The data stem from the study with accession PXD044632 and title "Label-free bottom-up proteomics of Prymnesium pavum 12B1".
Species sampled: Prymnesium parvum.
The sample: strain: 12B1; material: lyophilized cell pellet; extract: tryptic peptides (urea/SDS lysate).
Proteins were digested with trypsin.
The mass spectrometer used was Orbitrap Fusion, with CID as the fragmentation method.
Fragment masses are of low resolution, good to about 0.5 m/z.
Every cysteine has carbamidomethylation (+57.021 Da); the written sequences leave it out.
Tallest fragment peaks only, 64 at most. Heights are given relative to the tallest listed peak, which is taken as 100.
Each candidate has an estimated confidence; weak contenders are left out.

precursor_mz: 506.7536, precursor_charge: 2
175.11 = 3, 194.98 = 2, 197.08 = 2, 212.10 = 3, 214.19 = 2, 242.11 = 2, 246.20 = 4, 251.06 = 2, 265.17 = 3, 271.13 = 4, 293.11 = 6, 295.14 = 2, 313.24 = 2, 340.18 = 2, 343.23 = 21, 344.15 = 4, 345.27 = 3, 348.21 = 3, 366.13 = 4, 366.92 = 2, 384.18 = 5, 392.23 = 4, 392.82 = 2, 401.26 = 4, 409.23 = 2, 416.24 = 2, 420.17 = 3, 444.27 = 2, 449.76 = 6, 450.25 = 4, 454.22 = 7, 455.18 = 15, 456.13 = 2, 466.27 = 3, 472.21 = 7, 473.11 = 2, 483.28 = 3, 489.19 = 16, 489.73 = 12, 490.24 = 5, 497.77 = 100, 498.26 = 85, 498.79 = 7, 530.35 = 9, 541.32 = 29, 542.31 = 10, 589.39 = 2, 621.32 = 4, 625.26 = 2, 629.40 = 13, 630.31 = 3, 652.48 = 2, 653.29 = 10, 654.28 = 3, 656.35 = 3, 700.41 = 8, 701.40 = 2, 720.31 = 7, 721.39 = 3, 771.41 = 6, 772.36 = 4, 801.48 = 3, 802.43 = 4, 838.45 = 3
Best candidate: QLDDPTPAR
Reliability: almost certain, 99%
PTMs: none
Molecular formula: C42H69N13O16
Monoisotopic mass: 1011.4985 Da
Precursor mass error: -5.8 ppm
Bonds covered: 6 of 8
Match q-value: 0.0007
Measured neutral mass: 1011.493 Da
Fragment matches: 175.11 y1 | 214.19 a2 | 242.11 b2 | 246.20 y2 | 343.23 y3 | 454.22 b4-H2O | 455.18 b4-NH3 | 456.13 b4-NH3 isotope | 472.21 b4 | 473.11 b4 isotope | 497.77 parent-H2O++ | 541.32 y5 | 542.31 y5 isotope | 653.29 b6-NH3 | 654.28 b6-NH3 isotope | 656.35 y6 | 771.41 y7 | 772.36 y7 isotope | 838.45 b8